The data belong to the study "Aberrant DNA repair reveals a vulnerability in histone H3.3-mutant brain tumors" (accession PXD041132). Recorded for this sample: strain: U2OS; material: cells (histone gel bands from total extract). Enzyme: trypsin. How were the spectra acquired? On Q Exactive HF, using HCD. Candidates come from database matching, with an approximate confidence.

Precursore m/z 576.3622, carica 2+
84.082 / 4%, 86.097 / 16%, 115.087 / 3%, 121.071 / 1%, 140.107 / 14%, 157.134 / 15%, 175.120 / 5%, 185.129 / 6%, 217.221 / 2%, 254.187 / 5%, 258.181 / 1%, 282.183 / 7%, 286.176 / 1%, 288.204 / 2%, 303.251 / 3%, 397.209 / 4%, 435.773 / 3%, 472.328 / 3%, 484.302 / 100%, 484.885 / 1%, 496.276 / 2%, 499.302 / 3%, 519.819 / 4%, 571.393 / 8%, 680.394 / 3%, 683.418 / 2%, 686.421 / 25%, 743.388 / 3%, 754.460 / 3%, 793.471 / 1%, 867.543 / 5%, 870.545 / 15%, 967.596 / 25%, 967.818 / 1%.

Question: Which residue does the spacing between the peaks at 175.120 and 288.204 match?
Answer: The difference is 113.084, which corresponds to leucine or isoleucine (L/I), residue mass 113.084.

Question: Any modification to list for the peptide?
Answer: Yes. Mods: propionylation on K4 and propionylation on K7.

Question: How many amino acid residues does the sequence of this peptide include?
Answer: Its length is 9 residues.

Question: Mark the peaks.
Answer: y1+ +R = 175.120; y2+ +I = 288.204; y3+ +K[Propionyl] = 472.328; y4+ +V = 571.393; y5+ +D = 686.421; y6+ +K[Propionyl] = 870.545; y6++ = 435.773; y7+ +P = 967.596; y7++ = 484.302; y8++ +A = 519.819; b2+ +LA = 185.129; b3+ +P = 282.183; b6+ +K[Propionyl]DV = 680.394; a2+ = 157.134; a3+ = 254.187; internal PK[Propionyl]D = 397.209; internal PK[Propionyl]DV = 496.276; imm L/I = 86.097

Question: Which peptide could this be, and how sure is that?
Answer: LAPK[Propionyl]DVK[Propionyl]IR (0.90)

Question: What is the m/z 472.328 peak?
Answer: The signal at m/z 472.328 corresponds to y3+, namely the last 3 residues (KIR), charge 1+.

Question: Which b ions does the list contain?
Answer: b2, b3 and b6.

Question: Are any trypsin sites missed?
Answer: No missed cleavages.